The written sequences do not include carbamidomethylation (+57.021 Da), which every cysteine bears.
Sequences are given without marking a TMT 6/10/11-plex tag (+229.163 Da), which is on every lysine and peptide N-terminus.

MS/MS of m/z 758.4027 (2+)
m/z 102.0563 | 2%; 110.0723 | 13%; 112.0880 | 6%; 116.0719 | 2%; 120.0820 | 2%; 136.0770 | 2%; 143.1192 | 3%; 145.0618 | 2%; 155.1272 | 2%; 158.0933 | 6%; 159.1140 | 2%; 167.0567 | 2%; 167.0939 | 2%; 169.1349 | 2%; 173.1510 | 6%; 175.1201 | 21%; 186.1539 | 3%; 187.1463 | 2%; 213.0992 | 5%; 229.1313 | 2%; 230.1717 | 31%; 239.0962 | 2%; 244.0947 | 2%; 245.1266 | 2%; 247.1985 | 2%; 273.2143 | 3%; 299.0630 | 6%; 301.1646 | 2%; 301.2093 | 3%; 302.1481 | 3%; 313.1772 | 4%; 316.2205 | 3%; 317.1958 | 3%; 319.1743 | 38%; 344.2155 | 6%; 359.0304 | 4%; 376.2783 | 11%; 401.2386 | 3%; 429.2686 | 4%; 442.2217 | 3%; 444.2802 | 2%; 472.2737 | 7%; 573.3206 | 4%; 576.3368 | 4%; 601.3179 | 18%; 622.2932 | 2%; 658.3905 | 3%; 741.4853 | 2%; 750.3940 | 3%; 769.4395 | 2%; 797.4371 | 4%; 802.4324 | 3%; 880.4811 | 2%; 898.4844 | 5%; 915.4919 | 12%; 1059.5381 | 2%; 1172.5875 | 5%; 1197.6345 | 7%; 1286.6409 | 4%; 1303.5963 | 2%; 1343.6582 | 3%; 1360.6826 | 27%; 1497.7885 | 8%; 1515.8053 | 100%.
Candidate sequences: {"NGAEPVTLADGSR": "99%"}
Modifications: only the fixed ones | Formula: C60[13C]4H107N18[15N]O23 | Precursor error: +1.1 ppm | Explained intensity: 65% | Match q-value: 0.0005 | From protein: fumarylacetoacetase (fahA, Q0K0L9) | Residues: 372-384 | Species: Cupriavidus necator | Observed mass: 1514.791 Da | Stretches of unproven order: P5-V6, L8-D10, G11-S12
Marked peaks:
m/z 1515.8053: precursor
m/z 319.1743: y3
m/z 230.1717: cleaved tag
m/z 175.1201: y1
m/z 601.3179: b4
m/z 915.4919: y9
m/z 1197.6345: b10
m/z 472.2737: b3
m/z 158.0933: y1-NH3
m/z 344.2155: b1
m/z 112.0880: immonium R-NH3
m/z 898.4844: b7
m/z 1172.5875: y12
m/z 573.3206: a4
m/z 797.4371: b6
m/z 401.2386: b2
m/z 302.1481: y3-NH3
m/z 316.2205: a1
m/z 444.2802: a3
m/z 301.1646: y3-H2O
m/z 244.0947: ADG internal
m/z 245.1266: y2-NH3
m/z 769.4395: a6
m/z 880.4811: b7-H2O
m/z 102.0563: immonium E

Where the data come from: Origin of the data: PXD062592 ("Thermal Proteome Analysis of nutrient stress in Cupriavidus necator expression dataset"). Sample species: Cupriavidus necator H16. Conditions of this sample: strain: H16; material: cells. The digest was prepared with trypsin. The mass spectrometer was Q Exactive. The software merged each recognised isotope cluster into one peak at charge 1.